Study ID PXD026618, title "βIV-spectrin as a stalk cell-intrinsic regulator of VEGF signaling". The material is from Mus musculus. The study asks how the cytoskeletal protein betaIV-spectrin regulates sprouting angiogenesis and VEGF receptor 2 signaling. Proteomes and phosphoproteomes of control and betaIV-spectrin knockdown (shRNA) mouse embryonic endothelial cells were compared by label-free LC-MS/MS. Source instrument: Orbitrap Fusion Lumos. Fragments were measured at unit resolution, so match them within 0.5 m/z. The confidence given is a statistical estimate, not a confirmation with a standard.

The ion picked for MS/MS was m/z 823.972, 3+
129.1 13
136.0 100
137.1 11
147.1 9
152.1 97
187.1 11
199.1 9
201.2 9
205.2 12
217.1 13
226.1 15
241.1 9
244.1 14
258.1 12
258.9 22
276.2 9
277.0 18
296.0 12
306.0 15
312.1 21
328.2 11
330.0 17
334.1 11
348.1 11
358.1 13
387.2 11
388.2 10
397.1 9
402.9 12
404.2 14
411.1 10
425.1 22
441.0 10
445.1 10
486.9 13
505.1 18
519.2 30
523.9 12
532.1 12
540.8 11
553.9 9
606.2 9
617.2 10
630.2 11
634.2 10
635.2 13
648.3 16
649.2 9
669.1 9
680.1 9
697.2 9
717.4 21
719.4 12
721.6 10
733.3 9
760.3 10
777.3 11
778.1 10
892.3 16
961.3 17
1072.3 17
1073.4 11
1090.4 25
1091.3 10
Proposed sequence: FGES[+79.9663]EEVEM[+15.9949]EVESDEEDQEK, medium; FGESEEVEM[+15.9949]EVES[+79.9663]DEEDQEK, very low
The site of the modification is ambiguous.
Source protein: Splicing factor 3A subunit 1 (Sf3a1, Q8K4Z5); Position in protein: 317-336; Taxon: Mus musculus
What each peak is for the leading candidate:
- 129.1: y1-H2O
- 147.1: y1
- 187.1: b2-H2O
- 258.1: y2-H2O
- 276.2: y2
- 306.0: a3
- 334.1: b3
- 404.2: y3
- 519.2: y4
- 532.1: b5-H3PO4
- 630.2: b5
- 648.3: y5
- 649.2: y5 isotope
- 697.2: b12-H3PO4++
- 760.3: b7-H3PO4 or y6-NH3
- 777.3: y6
- 892.3: y7
- 961.3: y8-H2O